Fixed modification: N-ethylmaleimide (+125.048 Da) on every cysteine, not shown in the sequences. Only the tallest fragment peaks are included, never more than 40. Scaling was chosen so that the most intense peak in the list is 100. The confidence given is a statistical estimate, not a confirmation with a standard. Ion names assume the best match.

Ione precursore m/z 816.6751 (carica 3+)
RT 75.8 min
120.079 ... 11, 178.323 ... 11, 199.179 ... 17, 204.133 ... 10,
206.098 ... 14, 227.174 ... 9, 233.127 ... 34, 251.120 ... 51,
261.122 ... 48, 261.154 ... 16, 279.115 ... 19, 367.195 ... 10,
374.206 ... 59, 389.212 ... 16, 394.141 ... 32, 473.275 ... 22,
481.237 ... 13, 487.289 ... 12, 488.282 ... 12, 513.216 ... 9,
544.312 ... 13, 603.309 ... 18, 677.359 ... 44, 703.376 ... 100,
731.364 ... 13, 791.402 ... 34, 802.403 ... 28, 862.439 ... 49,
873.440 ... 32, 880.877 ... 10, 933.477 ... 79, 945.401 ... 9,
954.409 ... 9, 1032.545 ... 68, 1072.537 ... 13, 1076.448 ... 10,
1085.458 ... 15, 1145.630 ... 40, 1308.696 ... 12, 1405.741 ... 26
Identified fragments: y(2) +NK 261.154, y(3) +Q 389.212, y(4) +V 488.282, y(5) +D 603.309, y(6) +Q 731.364, y(7) +A 802.403, y(8) +A 873.440, y(10) +AQ 1072.537, y(16)^2 880.877, y(17)^2 +F 954.409, y(19)^2 +DF 1085.458, b(2) +MF 279.115, b(3) +D 394.141, y(17)-H2O^2 945.401, y(19)-H2O^2 1076.448, a(2) 251.120, immonium F 120.079
Ranking:
#1 MFDFFGNDSYQAQAAQDVQNK with an aluminium ion in place of three protons (+23.958 Da); the site is not settled (prob. 90%)
Observed mass: 2447.003 Da

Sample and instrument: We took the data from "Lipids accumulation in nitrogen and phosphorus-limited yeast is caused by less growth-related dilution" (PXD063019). Organisms in this study: Yarrowia lipolytica and Rhodotorula toruloides. Sample conditions: strain: IFO0880; material: cells; method: label-free data-dependent acquisition, Orbitrap Fusion Lumos. Protease: trypsin. The data were collected using HCD fragmentation.